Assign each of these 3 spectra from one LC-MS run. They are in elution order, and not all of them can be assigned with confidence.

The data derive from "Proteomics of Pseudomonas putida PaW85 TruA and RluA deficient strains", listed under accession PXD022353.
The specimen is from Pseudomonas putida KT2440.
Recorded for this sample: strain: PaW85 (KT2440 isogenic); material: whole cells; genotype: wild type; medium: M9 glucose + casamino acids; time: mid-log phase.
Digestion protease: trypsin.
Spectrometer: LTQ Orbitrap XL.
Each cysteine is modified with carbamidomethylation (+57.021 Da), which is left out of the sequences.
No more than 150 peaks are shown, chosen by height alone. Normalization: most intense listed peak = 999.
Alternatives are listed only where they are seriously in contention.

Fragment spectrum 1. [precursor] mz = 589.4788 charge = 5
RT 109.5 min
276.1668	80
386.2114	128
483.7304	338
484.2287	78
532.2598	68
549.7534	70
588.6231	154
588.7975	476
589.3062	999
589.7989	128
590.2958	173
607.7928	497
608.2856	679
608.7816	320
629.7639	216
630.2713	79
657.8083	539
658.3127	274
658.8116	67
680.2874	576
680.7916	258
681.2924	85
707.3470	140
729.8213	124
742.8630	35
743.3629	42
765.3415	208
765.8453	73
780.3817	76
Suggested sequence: M[+15.9949]KEGIHPNYEVVAVTCSCGNKFETR picked at isotope +1 - fairly high
Formula: C124H196N36O41S3 | Matched intensity: 55% | Species: Pseudomonas putida | Residues the ladder does not order: M1-E10, S17-E23, T24-R25
Peak identities:
m/z 608.2856: b10^2
m/z 680.2874: y11^2
m/z 657.8083: b11^2
m/z 608.7816: b10^2 isotope
m/z 658.3127: b11^2 isotope
m/z 680.7916: y11^2 isotope
m/z 629.7639: y10^2
m/z 765.3415: y13^2
m/z 707.3470: b12^2
m/z 729.8213: y12^2
m/z 681.2924: y11^2 2nd isotope
m/z 276.1668: y2
m/z 630.2713: y10^2 isotope
m/z 765.8453: y13^2 isotope
m/z 549.7534: y9^2
m/z 658.8116: b11^2 2nd isotope
m/z 743.3629: b13^2 isotope
m/z 742.8630: b13^2

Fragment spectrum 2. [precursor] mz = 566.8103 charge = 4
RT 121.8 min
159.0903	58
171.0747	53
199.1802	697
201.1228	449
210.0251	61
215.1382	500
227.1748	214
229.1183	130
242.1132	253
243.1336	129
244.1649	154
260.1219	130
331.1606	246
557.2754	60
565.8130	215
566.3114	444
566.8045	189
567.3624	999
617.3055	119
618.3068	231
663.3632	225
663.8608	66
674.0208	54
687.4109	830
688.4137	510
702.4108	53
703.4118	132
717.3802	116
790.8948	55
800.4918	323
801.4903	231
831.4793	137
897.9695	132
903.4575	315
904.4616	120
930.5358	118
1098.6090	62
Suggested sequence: LLELTLTDHEPAEKTQVTPK picked at isotope +1 - fairly high
Formula: C100H167N25O34 | Matched intensity: 18% | Species: Pseudomonas putida | Residues the ladder does not order: E3-L4, T5-L6, T7-E10, P11-A12, E13-T18, P19-K20
Peak identities:
m/z 199.1802: a2
m/z 227.1748: b2
m/z 244.1649: y2
m/z 897.9695: y16^2
m/z 930.5358: y8
m/z 717.3802: y19^3
m/z 1098.6090: y10
m/z 790.8948: y14^2
m/z 674.0208: b18^3

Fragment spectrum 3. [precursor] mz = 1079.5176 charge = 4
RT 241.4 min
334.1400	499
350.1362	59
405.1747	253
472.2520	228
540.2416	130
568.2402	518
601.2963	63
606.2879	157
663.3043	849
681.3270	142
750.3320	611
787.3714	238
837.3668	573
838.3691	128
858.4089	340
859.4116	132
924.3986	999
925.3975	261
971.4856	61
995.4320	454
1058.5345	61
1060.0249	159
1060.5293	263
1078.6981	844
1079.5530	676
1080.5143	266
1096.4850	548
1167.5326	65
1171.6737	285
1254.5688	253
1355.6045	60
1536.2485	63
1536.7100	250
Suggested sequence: DTLRLEAGMNLYGQDIDEDHTPLTSNLGWSIAWEPAER picked at isotope +1 - low
Peak identities:
m/z 858.4089: y7
m/z 787.3714: y6
m/z 472.2520: y4
m/z 859.4116: y7 isotope
m/z 601.2963: y5
m/z 1058.5345: y9
m/z 971.4856: y8